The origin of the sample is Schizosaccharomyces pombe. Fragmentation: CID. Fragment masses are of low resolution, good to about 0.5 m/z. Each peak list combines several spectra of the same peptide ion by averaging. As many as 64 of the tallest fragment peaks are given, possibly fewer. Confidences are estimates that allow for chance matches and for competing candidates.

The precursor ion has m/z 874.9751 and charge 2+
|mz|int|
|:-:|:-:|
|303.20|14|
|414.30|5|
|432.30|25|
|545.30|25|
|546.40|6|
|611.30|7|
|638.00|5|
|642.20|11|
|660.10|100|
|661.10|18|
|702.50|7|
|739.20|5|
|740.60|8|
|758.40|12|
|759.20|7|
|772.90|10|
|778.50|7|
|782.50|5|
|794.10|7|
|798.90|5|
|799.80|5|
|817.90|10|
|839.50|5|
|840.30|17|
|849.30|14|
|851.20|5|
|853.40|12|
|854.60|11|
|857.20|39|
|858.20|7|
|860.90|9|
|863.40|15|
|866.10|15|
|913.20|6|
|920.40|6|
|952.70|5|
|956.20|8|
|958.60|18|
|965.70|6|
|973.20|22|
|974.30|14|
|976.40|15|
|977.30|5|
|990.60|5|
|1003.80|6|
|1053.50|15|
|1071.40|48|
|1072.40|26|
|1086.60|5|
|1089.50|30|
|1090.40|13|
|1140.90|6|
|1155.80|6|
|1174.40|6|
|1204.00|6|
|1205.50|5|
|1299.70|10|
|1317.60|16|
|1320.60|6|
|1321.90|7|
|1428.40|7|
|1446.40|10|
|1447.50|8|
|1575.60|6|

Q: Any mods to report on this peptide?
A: Nope.

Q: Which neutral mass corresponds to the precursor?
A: 1747.936 Da, obtained as 2 × (m/z − 1.00728).

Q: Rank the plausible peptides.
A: DTVLFSLVTLDLEQR
Confidence: high
Alternatives: none in contention

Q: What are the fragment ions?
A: 303.20: y2, 432.30: y3, 545.30: y4, 546.40: y4 M+1, 642.20: y5-H2O, 660.10: y5, 661.10: y5 M+1, 817.90: y14 2+, 857.20: b8-H2O or y7-NH3, 866.10: p-H2O 2+, 958.60: b9-H2O, 973.20: y8, 974.30: y8 M+1, 976.40: b9, 977.30: b9 M+1, 1071.40: b10-H2O, 1072.40: b10-H2O M+1, 1086.60: y9, 1089.50: b10, 1090.40: b10 M+1, 1299.70: b12-H2O, 1317.60: b12, 1320.60: y11